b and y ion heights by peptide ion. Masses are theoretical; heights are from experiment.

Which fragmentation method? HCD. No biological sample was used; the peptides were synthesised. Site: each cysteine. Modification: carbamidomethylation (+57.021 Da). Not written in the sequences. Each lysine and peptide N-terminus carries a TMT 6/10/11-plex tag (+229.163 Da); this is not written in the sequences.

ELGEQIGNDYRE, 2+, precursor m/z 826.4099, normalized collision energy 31
304.162 30 y2
359.213 230 b1
467.225 999 y3
472.297 120 b2
529.318 50 b3
582.252 20 y4
658.361 130 b4
752.883 90 b11++
786.419 170 b5
866.400 40 y7
899.504 100 b6
956.525 30 b7
994.459 50 y8
1070.568 30 b8
1180.523 50 y10
1185.595 320 b9
1293.607 50 y11

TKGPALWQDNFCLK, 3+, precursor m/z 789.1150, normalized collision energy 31
325.199 30 y3++
331.218 70 b1
344.742 90 b2++
373.252 60 b3++
376.276 689 y1
398.733 30 y4++
421.779 40 b4++
457.297 470 b5++
489.360 390 y2
513.839 999 b6++
577.297 30 y7++
606.879 609 b7++
649.390 659 y3
670.908 699 b8++
688.476 40 b2
728.422 959 b9++
785.443 609 b10++
796.459 390 y4
858.977 310 b11++
910.502 509 y5
913.587 150 b5
938.993 160 b12++
995.535 110 b13++
1018.064 50 y13++
1025.529 599 y6
1026.671 190 b6
1153.587 350 y7
1212.750 100 b7
1339.667 200 y8
1452.751 40 y9
1455.836 50 b9

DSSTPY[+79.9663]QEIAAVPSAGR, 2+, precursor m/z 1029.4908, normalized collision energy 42
175.119 400 y1
232.140 110 y2
303.178 140 y3
345.197 739 b1
390.210 50 y4
432.229 420 b2
487.262 999 y5
519.261 500 b3
586.331 220 y6
620.309 559 b4
657.368 180 y7
728.405 250 y8
841.489 210 y9
960.391 80 b6
970.532 100 y10
1088.450 30 b7
1098.590 70 y11
1217.492 90 b8
1330.577 40 b9
1401.614 40 b10
1438.673 110 y13